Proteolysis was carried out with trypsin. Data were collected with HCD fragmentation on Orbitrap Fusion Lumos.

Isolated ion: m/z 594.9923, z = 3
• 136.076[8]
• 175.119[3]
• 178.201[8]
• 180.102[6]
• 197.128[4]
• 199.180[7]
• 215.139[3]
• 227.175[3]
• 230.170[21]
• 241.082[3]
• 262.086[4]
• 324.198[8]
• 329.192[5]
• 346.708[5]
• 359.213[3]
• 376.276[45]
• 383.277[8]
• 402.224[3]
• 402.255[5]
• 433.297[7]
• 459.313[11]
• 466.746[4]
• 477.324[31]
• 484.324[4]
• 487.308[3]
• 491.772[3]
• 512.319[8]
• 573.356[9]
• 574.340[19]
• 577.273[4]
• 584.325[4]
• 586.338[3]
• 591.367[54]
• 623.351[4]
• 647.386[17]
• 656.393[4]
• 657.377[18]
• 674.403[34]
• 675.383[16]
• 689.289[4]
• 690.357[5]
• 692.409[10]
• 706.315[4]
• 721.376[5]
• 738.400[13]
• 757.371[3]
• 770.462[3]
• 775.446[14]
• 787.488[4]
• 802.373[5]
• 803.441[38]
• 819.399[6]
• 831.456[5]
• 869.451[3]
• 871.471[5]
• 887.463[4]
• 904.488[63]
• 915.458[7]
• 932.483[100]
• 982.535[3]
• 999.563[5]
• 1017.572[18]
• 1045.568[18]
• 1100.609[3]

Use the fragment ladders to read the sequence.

The precursor has m/z 594.9923 and charge 3+, which gives a neutral mass of 1781.955 Da.

y series, C-terminal residue first, counted from water plus a proton (19.018):
y1 376.276: +357.258 = K(+229.16)
y2 477.324: +101.048 = T
y3 591.367: +114.043 = N
y4 738.400: +147.033 = M(+15.99)
The gap from the last y ion to the whole peptide (MH+) is 1044.56, which corresponds to a stretch of undetermined residues

Take a proton (1.007) as the start and read the b series from the N-terminus:
b2 227.175: +226.168 = tentatively L/I + L/I
b3 383.277: +156.102 = R
b4 512.319: +129.042 = E
b5 675.383: +163.064 = Y
b6 803.441: +128.058 = Q
b7 932.483: +129.042 = E
b8 1045.568: +113.085 = L/I

What the steps support is <gap 226.168>REYQELM(ox)NTK(tmt); they leave the rest open. Mass does not tell L from I, so L stands for either.

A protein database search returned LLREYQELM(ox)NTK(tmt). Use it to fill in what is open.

- LL: calculated 226.168, observed 226.168
Its calculated mass is 1781.955 Da, and the precursor gives 1781.955.

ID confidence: secure, 99%
Ion assignments:
  136.076 imm(Y)
  199.180 a2+
  227.175 b2+
  230.170 intact tag
  262.086 internal M(ox)N
  329.192 b5-H2O++
  376.276 y1+
  383.277 b3+
  402.224 b6++
  459.313 y2-H2O+
  466.746 b7++
  477.324 y2+
  484.324 a4+
  512.319 b4+
  573.356 y3-H2O+
  574.340 y3-NH3+
  577.273 internal REYQ
  591.367 y3+
  647.386 a5+
  657.377 b5-H2O+
  674.403 y4-CH4SO+
  675.383 b5+
  721.376 y4-NH3+
  738.400 y4+
  775.446 a6+
  787.488 y5-CH4SO+
  803.441 b6+
  904.488 a7+
  915.458 b7-NH3+
  932.483 b7+
  1017.572 a8+
  1045.568 b8+